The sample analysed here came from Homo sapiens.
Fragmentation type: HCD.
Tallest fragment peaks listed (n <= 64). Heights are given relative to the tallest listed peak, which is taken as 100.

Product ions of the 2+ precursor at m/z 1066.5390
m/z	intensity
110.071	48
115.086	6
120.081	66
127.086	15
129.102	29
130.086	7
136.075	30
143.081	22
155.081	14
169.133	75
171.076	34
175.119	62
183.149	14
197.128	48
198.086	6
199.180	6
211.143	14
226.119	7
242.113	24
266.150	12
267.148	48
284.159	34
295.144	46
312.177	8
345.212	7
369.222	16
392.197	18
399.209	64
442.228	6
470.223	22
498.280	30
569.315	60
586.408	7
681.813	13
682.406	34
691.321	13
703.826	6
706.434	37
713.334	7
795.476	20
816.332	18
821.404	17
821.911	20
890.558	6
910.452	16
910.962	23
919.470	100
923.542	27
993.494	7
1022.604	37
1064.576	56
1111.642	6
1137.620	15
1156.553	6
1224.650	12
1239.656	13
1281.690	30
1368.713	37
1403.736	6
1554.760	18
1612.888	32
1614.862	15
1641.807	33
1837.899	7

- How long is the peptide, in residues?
  20 residues long.

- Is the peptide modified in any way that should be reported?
  The answer is no.

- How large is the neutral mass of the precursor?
  Mass (neutral) 2131.063 Da, computed as (m/z − 1.00728) × 2.

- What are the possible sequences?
  FFPVSGESGSDVQLLAVSHR
Estimated probability: 0.99
Alternatives: none

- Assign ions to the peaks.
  {"y18^2": 919.470, "int(PV-CO)": 169.133, "imm F": 120.081, "y3": 399.209, "y1": 175.119, "y5": 569.315, "a2": 267.148, "imm H": 110.071, "int(PV)": 197.128, "b2": 295.144, "y9": 1022.604, "y13": 1368.713, "y6": 682.406, "int(PVS)": 284.159, "y16": 1641.807, "y12": 1281.690, "y4": 498.280, "y8": 923.542, "y18-NH3^2": 910.962, "int(PVSGE)": 470.223, "y7": 795.476, "y16^2 iso1": 821.911, "b3": 392.197, "y15": 1554.760, "y16^2": 821.404, "y18-H2O^2": 910.452, "y10": 1137.620, "int(PVS-H2O)": 266.150, "y11": 1224.650, "y2": 312.177}

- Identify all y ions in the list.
  y1, y2, y3, y4, y5, y6, y7, y8, y9, y10, y11, y12, y13, y15, y16 and y18.

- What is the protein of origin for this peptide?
  Unconventional myosin-XVB (MYO15B, Q96JP2), residues 2390 to 2409.

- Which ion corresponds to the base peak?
  m/z: 919.470 | Ion: y18^2 | Description: the last 18 residues (PVSGESGSDVQLLAVSHR), charge 2+